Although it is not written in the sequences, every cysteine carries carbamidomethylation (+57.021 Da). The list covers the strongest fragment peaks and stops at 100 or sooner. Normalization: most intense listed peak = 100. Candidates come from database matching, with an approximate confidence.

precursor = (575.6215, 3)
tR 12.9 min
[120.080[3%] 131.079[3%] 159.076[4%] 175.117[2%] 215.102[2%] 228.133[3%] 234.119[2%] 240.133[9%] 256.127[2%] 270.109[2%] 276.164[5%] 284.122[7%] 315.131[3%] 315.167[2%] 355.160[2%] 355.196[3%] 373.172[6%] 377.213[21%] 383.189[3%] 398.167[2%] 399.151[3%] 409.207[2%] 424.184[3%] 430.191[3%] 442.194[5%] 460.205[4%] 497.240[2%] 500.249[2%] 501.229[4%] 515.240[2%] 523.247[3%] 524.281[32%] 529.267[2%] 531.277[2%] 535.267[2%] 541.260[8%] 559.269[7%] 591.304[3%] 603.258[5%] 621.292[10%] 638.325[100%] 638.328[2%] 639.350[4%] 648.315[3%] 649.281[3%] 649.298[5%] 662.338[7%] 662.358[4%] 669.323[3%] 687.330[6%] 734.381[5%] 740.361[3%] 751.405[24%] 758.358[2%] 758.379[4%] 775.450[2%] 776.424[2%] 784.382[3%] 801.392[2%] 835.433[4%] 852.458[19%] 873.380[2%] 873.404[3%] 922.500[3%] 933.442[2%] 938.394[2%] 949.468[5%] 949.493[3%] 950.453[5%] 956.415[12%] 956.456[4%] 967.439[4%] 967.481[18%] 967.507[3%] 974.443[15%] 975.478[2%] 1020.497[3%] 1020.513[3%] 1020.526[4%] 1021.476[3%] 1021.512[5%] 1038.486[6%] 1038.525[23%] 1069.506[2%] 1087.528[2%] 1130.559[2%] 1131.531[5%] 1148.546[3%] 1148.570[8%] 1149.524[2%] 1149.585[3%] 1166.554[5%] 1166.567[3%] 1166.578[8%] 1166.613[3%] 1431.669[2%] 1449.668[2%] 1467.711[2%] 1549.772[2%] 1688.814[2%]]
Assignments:
y1: 175.12
y2: 276.16
y3: 377.21
y4: 524.28
y5: 638.33
y6: 751.41
y7: 852.46
y8: 967.48
y9: 1038.53
y10: 1166.58
y13: 1467.71
b2: 159.08
b4: 373.17
b5: 460.21
b6: 559.27
b7: 687.33
b8: 758.36
b9: 873.40
b10: 974.44
b11: 1087.53
b14: 1449.67
y5-NH3: 621.29
y6-NH3: 734.38
y7-NH3: 835.43
y8-H2O: 949.47
y8-NH3: 950.45
y9-H2O: 1020.51
y10-H2O: 1148.57
y14-NH3: 1549.77
b3-H2O: 240.13
b4-H2O: 355.16
b5-H2O: 442.19
b6-H2O: 541.26
b7-H2O: 669.32
b8-H2O: 740.36
b10-H2O: 956.42
b11-H2O: 1069.51
b14-H2O: 1431.67
a2: 131.08
a6: 531.28
int(VD): 215.10
int(VQ): 228.13
int(QAD): 315.13
int(SVQ): 315.17
int(DSVQ): 430.19
imm F: 120.08
ID: GTVDSVQADTLNFTTR - almost certain
PTMs: none
Elemental formula: C72H117N21O28
Calculated monoisotopic mass: 1723.8377 Da
Precursor mass error: +2.9 ppm
Matched intensity: 71%
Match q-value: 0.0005
Taxon: Pseudomonas syringae
Residues whose order the peaks leave open: G1-T2

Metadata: Source organism: Pseudomonas syringae. Experimental condition: material: culture supernatant (secretome); medium: hrp-inducing minimal medium (HIM). Cleavage enzyme: trypsin. Mass spectrometer used: TripleTOF 5600.